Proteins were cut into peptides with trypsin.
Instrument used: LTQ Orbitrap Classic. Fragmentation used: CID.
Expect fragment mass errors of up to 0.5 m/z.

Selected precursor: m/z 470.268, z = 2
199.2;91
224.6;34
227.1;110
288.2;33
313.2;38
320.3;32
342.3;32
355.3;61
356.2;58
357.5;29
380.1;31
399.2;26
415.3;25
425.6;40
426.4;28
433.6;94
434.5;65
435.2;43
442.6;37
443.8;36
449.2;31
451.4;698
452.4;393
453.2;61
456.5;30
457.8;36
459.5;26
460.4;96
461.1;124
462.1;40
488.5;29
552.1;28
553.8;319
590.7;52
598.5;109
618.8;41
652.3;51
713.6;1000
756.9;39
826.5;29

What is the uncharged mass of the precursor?
938.521 Da. Working: subtract the proton mass 1.00728 from the m/z, then multiply by 2.

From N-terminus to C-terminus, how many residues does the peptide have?
7 amino acid residues.

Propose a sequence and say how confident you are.
LLDFYIR, probability 99%

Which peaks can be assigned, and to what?
288.2 y2 +IR | 451.4 y3 +Y | 598.5 y4 +F | 713.6 y5 +D | 826.5 y6 +L | 227.1 b2 +LL | 342.3 b3 +D | 199.2 a2 | 461.1 p-H2O++

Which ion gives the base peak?
m/z 713.6 represents y5, namely the last 5 residues (DFYIR), charge 1+.

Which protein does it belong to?
Fumarylacetoacetate hydrolase family protein (KQP68_22810, A0A173TSU4), residues 198 to 204 (other genes whose proteins hold it: 6).

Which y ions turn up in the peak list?
y2, y3, y4, y5 and y6.

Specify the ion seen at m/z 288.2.
The peak at m/z 288.2 comes from y2, that is, the last 2 residues (IR), charge 1+.